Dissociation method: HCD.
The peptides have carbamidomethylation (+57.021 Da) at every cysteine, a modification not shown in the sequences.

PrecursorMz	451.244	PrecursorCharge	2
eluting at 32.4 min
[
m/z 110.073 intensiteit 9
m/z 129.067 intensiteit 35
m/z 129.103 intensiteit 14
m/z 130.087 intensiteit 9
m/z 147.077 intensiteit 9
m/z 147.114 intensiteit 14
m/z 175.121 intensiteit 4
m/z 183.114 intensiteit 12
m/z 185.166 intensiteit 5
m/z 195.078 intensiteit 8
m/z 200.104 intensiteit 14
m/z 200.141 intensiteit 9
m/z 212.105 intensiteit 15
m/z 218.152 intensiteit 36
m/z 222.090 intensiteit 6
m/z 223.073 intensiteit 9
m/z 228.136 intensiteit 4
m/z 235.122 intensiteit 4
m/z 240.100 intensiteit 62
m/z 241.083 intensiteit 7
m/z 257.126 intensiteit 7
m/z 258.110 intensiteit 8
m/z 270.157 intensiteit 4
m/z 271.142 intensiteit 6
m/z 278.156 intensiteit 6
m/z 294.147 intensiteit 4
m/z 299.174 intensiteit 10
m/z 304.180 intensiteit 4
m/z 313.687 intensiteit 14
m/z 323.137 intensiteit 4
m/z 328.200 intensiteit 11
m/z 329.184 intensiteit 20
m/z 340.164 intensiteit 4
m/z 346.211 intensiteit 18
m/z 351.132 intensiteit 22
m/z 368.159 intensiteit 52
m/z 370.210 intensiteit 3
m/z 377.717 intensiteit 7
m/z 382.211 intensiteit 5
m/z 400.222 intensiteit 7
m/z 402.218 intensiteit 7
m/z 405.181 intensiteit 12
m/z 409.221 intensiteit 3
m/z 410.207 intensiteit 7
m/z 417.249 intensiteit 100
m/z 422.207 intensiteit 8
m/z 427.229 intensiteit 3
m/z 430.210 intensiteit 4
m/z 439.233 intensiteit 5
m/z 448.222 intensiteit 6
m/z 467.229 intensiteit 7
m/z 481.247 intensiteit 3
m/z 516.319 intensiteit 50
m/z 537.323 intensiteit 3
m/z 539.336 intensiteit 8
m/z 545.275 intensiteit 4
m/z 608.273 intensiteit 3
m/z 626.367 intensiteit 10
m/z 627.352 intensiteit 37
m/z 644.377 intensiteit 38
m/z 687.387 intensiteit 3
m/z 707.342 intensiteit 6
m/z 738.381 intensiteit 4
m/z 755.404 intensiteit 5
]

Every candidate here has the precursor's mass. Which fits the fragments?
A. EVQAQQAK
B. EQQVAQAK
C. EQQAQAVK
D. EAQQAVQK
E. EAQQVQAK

Answer: B
Per candidate, the matched b and y ions number 3 for A, 7 for B, 4 for C, 1 for D and 3 for E.

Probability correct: 99%
What each peak is: 129.103 -> y1-H2O, 130.087 -> y1-NH3, 147.114 -> y1, 200.104 -> internal AQ, 200.141 -> y2-H2O, 218.152 -> y2, 228.136 -> internal QV, 240.100 -> b2-H2O, 241.083 -> b2-NH3, 257.126 -> internal QQ, 258.110 -> b2, 271.142 -> internal AQA, 299.174 -> internal QVA, 328.200 -> y3-H2O, 329.184 -> y3-NH3, 346.211 -> y3, 368.159 -> b3-H2O, 370.210 -> internal VAQA, 400.222 -> y4-NH3, 417.249 -> y4, 467.229 -> b4-H2O, 516.319 -> y5, 627.352 -> y6-NH3, 644.377 -> y6, 755.404 -> y7-NH3